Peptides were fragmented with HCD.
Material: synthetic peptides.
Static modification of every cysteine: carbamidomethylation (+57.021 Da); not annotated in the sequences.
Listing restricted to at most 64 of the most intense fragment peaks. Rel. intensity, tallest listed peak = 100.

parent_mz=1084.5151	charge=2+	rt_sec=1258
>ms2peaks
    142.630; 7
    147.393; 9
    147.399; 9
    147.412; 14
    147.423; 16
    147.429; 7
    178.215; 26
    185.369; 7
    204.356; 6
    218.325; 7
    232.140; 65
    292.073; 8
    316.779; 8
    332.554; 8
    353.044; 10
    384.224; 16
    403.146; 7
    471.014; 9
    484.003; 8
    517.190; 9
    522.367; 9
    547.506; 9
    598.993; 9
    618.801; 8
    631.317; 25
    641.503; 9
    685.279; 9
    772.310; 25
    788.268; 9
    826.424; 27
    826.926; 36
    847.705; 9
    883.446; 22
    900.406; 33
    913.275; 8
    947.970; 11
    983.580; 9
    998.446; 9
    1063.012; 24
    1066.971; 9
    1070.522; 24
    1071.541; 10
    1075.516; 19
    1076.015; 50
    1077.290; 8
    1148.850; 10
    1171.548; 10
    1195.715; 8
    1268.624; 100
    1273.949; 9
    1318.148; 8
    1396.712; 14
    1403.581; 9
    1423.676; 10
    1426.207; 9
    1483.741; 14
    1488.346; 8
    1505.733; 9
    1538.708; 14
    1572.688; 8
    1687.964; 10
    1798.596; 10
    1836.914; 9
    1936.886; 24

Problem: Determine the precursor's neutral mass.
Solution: That works out to 2167.016 Da: (m/z − 1.00728) × 2.

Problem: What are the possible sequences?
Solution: SGEENPASKPTPVQDVQGDGR
Match probability: 99%

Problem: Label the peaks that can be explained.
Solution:
1268.62,y12
232.14,y2
826.93,y16++ isotope
900.41,b9
826.42,y16++
772.31,b8
631.32,y6
1936.89,b19
1070.52,y10
883.45,y17++
1075.52,parent-H2O++
384.22,int(PASK)
1483.74,y14
1396.71,y13
947.97,y18++
685.28,b7
517.19,b5
403.15,b4

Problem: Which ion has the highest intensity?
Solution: The identity of the m/z 1268.624 peak is y12: the last 12 residues (PTPVQDVQGDGR), charge 1+.

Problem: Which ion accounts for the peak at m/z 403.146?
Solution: That's b4 at m/z 403.146, in other words the first 4 residues (SGEE), charge 1+.